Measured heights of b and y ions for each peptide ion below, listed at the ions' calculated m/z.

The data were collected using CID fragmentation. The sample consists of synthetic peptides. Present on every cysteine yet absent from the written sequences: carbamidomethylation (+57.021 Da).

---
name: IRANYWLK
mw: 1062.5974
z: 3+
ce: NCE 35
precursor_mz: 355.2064
mz: [130.602, 135.600, 147.113, 171.118, 223.642, 228.140, 260.197, 270.192, 305.173, 309.672, 341.230, 362.195, 397.713, 402.711, 446.276, 455.272, 459.253, 475.764, 609.340, 618.336, 804.415]
rel_int: [7.00, 31.01, 12.00, 2.00, 17.00, 11.00, 77.00, 32.01, 35.01, 21.00, 12.00, 1.00, 18.01, 35.01, 100.00, 45.00, 6.00, 43.99, 17.00, 18.99, 1.00]
ion: ["y2(2+)", "b2(2+)", "y1", "b3(2+)", "y3(2+)", "b4(2+)", "y2", "b2", "y4(2+)", "b5(2+)", "b3", "y5(2+)", "y6(2+)", "b6(2+)", "y3", "b4", "b7(2+)", "y7(2+)", "y4", "b5", "b6"]

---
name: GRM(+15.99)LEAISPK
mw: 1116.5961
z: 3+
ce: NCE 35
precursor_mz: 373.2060
mz: [147.113, 181.086, 214.130, 222.644, 237.628, 244.166, 258.163, 302.150, 322.684, 331.198, 337.668, 361.165, 394.210, 437.726, 444.282, 474.249, 486.253, 515.319, 603.292, 644.361, 674.329]
rel_int: [6.00, 2.00, 1.00, 8.00, 6.00, 8.00, 18.99, 93.99, 1.00, 37.01, 43.99, 22.00, 21.00, 48.00, 39.99, 12.00, 2.00, 100.00, 13.00, 7.00, 8.00]
ion: ["y1", "b3(2+)", "b2", "y4(2+)", "b4(2+)", "y2", "y5(2+)", "b5(2+)", "y6(2+)", "y3", "b6(2+)", "b3", "b7(2+)", "b8(2+)", "y4", "b4", "b9(2+)", "y5", "b5", "y6", "b6"]

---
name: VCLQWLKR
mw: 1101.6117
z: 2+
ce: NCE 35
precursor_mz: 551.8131
mz: [175.119, 260.106, 303.214, 373.190, 416.298, 422.264, 501.249, 502.279, 602.377, 687.328, 730.436, 800.412, 843.520, 928.507, 1003.551]
rel_int: [9.00, 28.00, 13.00, 9.00, 16.00, 18.01, 5.00, 100.00, 39.99, 6.00, 46.00, 10.00, 81.98, 2.00, 4.00]
ion: ["y1", "b2", "y2", "b3", "y3", "y6(2+)", "b4", "y7(2+)", "y4", "b5", "y5", "b6", "y6", "b7", "y7"]

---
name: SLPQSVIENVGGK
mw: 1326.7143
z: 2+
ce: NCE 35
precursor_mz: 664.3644
mz: [474.267, 564.306, 603.310, 612.335, 716.394, 725.419, 815.462, 902.494, 1067.573, 1127.605]
rel_int: [2.00, 100.00, 3.00, 4.00, 9.00, 2.00, 1.00, 3.00, 1.00, 3.00]
ion: ["y5", "y11(2+)", "y6", "b6", "y7", "b7", "y8", "y9", "b10", "y11"]

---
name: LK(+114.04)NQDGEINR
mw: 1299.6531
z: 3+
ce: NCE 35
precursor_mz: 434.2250
mz: [175.119, 201.627, 266.148, 289.162, 294.659, 299.669, 352.172, 356.229, 357.182, 385.693, 402.246, 416.201, 450.215, 470.272, 473.223, 506.757, 531.289, 563.778, 588.310, 594.292, 598.331, 703.337, 713.358, 770.379, 899.422]
rel_int: [4.00, 9.00, 2.00, 37.99, 6.00, 10.00, 5.00, 14.00, 30.00, 14.00, 100.00, 40.99, 32.01, 5.00, 13.00, 10.00, 20.00, 4.00, 20.00, 16.00, 6.00, 8.00, 6.00, 3.00, 3.00]
ion: ["y1", "y3(2+)", "y4(2+)", "y2", "y5(2+)", "b4(2+)", "y6(2+)", "b2", "b5(2+)", "b6(2+)", "y3", "y7(2+)", "b7(2+)", "b3", "y8(2+)", "b8(2+)", "y4", "b9(2+)", "y5", "y9(2+)", "b4", "y6", "b5", "b6", "b7"]

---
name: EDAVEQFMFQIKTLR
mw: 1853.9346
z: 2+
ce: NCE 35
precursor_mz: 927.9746
mz: [288.203, 316.114, 389.251, 415.182, 517.346, 518.802, 544.225, 630.430, 656.366, 672.284, 720.887, 758.488, 770.421, 784.377, 805.940, 819.352, 840.919, 863.453, 905.557, 950.392, 1036.597, 1097.461, 1183.666, 1225.519, 1311.724, 1338.604, 1440.767, 1466.698, 1539.835, 1567.746, 1680.830]
rel_int: [4.17, 6.25, 29.17, 6.25, 37.50, 6.25, 6.25, 33.33, 14.59, 6.25, 47.92, 43.75, 18.75, 8.33, 100.00, 16.66, 4.17, 16.66, 95.85, 8.33, 81.25, 6.25, 83.35, 8.33, 54.15, 12.50, 45.83, 2.08, 2.08, 4.17, 6.25]
ion: ["y2", "b3", "y3", "b4", "y4", "y8(2+)", "b5", "y5", "y10(2+)", "b6", "y11(2+)", "y6", "y12(2+)", "b13(2+)", "y13(2+)", "b7", "b14(2+)", "y14(2+)", "y7", "b8", "y8", "b9", "y9", "b10", "y10", "b11", "y11", "b12", "y12", "b13", "b14"]

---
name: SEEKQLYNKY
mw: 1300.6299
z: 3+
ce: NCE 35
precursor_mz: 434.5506
mz: [155.592, 182.081, 217.082, 294.145, 301.643, 310.176, 346.124, 350.687, 358.185, 414.716, 424.219, 474.219, 478.764, 496.738, 543.285, 560.785, 587.282, 602.278, 607.806, 700.366, 715.362]
rel_int: [1.00, 10.00, 18.99, 6.00, 2.00, 3.00, 21.00, 4.00, 6.00, 2.00, 14.00, 3.00, 6.00, 3.00, 100.00, 4.00, 25.00, 8.00, 5.00, 4.00, 5.00]
ion: ["y2(2+)", "y1", "b2", "y4(2+)", "b5(2+)", "y2", "b3", "y5(2+)", "b6(2+)", "y6(2+)", "y3", "b4", "y7(2+)", "b8(2+)", "y8(2+)", "b9(2+)", "y4", "b5", "y9(2+)", "y5", "b6"]

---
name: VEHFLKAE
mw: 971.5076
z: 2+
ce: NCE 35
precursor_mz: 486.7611
mz: [148.060, 219.098, 229.118, 257.126, 347.193, 366.177, 372.706, 377.716, 413.235, 437.227, 460.277, 513.246, 607.345, 626.330, 744.404, 754.425, 825.462, 873.446]
rel_int: [1.00, 6.00, 6.00, 1.00, 5.00, 12.00, 100.00, 3.00, 12.00, 18.01, 13.00, 5.00, 18.99, 9.00, 13.00, 5.00, 4.00, 1.00]
ion: ["y1", "y2", "b2", "b4(2+)", "y3", "b3", "y6(2+)", "b6(2+)", "b7(2+)", "y7(2+)", "y4", "b4", "y5", "b5", "y6", "b6", "b7", "y7"]

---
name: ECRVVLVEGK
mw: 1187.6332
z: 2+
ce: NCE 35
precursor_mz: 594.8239
mz: [204.134, 333.177, 379.205, 428.739, 432.245, 446.182, 450.287, 493.260, 521.771, 530.303, 545.250, 644.318, 743.466, 757.403, 856.471, 899.567, 985.514, 1042.535, 1059.598]
rel_int: [16.42, 10.45, 2.98, 2.98, 10.45, 2.98, 1.49, 2.98, 4.48, 100.00, 13.43, 13.43, 4.48, 14.93, 37.30, 1.49, 55.22, 14.93, 2.98]
ion: ["y2", "y3", "b6(2+)", "b7(2+)", "y4", "b3", "y8(2+)", "b8(2+)", "b9(2+)", "y9(2+)", "b4", "b5", "y7", "b6", "b7", "y8", "b8", "b9", "y9"]

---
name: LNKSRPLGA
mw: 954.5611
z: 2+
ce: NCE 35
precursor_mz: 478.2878
mz: [228.134, 348.711, 356.229, 357.213, 364.724, 405.253, 421.746, 433.764, 443.261, 513.314, 599.362, 600.346, 696.415, 728.441, 809.499, 842.484]
rel_int: [16.42, 1.49, 17.91, 16.42, 47.75, 26.86, 41.80, 8.95, 16.42, 14.93, 14.93, 100.00, 2.98, 52.25, 4.48, 1.49]
ion: ["b2", "b6(2+)", "b3", "y4", "y7(2+)", "b7(2+)", "y8(2+)", "b8(2+)", "b4", "y5", "b5", "y6", "b6", "y7", "b7", "y8"]